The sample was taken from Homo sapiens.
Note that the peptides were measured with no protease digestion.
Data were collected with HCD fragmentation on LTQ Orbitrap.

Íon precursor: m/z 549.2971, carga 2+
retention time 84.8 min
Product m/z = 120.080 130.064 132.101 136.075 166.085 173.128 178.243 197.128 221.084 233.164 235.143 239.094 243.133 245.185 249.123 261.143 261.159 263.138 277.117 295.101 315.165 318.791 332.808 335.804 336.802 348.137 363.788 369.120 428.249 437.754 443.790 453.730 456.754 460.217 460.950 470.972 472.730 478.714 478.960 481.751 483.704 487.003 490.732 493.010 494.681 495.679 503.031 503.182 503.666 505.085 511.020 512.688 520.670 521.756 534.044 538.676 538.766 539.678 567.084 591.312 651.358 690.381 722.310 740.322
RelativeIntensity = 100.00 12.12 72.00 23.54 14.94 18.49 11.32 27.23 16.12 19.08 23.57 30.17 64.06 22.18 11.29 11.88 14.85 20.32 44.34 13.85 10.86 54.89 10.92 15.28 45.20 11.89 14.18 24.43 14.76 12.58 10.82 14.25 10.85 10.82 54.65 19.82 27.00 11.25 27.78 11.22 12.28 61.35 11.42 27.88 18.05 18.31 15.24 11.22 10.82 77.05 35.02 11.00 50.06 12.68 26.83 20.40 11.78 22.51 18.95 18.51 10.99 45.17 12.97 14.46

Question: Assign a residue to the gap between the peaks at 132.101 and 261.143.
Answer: Observed 129.042, residue mass 129.043, matched to glutamate (E).

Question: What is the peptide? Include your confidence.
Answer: YVISQVFEI (confidence 99%)

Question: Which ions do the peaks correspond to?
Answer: Imm-F 120.08, y1 132.10, Imm-Y 136.08, a2 235.14, y2-H2O 243.13, y2 261.14, b2 263.14, SQV internal 315.17, VISQ internal 428.25, b5 591.31, b6 690.38

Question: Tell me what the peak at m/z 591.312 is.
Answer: The m/z 591.312 peak is b5, meaning the first 5 residues (YVISQ), charge 1+.

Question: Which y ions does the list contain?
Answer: y1 and y2.